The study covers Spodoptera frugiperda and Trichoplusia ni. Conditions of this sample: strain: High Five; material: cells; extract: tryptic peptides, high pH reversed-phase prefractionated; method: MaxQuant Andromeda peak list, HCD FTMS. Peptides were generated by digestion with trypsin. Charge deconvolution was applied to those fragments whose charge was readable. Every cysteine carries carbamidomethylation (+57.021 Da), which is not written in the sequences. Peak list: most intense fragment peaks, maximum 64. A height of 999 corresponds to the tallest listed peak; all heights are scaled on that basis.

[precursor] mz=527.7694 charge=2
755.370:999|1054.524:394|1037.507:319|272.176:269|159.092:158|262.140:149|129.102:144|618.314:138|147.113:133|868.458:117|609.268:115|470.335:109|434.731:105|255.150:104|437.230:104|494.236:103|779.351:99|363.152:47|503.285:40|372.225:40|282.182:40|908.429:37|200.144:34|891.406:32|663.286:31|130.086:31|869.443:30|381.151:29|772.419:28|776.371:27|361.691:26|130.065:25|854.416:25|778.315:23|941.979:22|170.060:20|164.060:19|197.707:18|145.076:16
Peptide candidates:
#1 WLHDQIDK | 0.99
Formula: C48H71N13O14
Theoretical neutral mass: 1053.5243 Da
Mass error: -0.1 ppm
Explained intensity: 63%
Bonds covered: 6 of 7
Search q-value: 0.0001
Observed mass: 1053.524 Da
Order not shown by the fragments: Q5-I6
Marked peaks: 129.102 = y1-H2O; 130.086 = y1-NH3; 147.113 = y1; 159.092 = W immonium; 262.140 = y2; 272.176 = a2; 381.151 = internal HDQ; 434.731 = y7^2; 437.230 = b3; 494.236 = internal LHDQ; 503.285 = y4; 618.314 = y5; 663.286 = b5-NH3; 755.370 = y6; 776.371 = b6-NH3; 868.458 = y7; 891.406 = b7-NH3; 908.429 = b7